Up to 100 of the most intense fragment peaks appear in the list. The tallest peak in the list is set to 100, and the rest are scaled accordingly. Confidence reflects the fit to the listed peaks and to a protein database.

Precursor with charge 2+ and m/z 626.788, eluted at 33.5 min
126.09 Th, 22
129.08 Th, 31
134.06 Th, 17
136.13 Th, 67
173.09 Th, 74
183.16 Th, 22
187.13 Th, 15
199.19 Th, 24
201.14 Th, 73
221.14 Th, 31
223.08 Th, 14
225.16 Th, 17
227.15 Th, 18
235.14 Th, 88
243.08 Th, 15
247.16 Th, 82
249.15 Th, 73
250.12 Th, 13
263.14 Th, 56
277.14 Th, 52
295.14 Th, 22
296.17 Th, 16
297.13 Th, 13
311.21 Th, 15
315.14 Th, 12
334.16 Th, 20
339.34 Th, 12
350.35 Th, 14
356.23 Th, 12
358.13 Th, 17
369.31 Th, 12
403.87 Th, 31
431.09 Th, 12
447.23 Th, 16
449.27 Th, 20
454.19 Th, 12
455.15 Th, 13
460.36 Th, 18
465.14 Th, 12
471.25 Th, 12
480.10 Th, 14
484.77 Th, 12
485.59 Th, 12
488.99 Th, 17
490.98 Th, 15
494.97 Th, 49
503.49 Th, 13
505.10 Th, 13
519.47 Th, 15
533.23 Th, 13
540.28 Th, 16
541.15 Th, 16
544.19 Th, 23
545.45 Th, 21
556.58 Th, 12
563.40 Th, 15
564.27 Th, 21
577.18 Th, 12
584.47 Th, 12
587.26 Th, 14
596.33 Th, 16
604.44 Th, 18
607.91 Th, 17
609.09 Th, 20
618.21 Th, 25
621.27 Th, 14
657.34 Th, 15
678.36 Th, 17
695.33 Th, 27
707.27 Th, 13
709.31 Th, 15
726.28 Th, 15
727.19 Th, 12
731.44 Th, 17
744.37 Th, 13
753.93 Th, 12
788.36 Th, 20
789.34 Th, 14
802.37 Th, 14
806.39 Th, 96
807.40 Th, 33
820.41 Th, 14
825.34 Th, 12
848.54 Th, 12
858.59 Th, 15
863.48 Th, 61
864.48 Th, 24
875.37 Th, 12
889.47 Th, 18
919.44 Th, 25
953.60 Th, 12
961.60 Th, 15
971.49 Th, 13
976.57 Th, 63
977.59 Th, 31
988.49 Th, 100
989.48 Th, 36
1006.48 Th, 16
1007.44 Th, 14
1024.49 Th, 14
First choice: VYGEDGGQLSID (0.99)
Mods: none
Calculated mass: 1251.5619 Da
Intensity explained: 31%
Cleavages seen: 9 of 11
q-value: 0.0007
From protein: Phosphoglucomutase (Ccel_1417, B8I1H3)
Position in protein: 155-166
Organism: Ruminiclostridium cellulolyticum
Termini: one end was not made by the enzyme
Order taken from the database: V1-Y2, G3-E4
Peak assignments:
y1 134.06
Imm-Y 136.13
a2 235.14
y2 247.16
b2 263.14
y3 334.16
y4 447.23
b4 449.27
b5 564.27
b6 621.27
b7 678.36
b8-H2O 788.36
b8 806.39
b8 iso1 807.40
b9 919.44
b10-H2O 988.49
b10-H2O iso1 989.48
b10 1006.48

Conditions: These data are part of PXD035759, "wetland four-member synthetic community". Sample details: organism: Ruminiclostridium cellulolyticum + Desulfovibrio vulgaris + Methanospirillum hungatei + Methanosaeta concilii; strain: H10 + Hildenborough + JF-1 + GP6; material: cells (quad-culture cell pellet); medium: modified VM medium with 10 g/L cellulose. Protein digestion was performed with trypsin. The instrument was LTQ Orbitrap Elite, and the fragmentation method was HCD. Fragment m/z values are accurate only to about 0.5.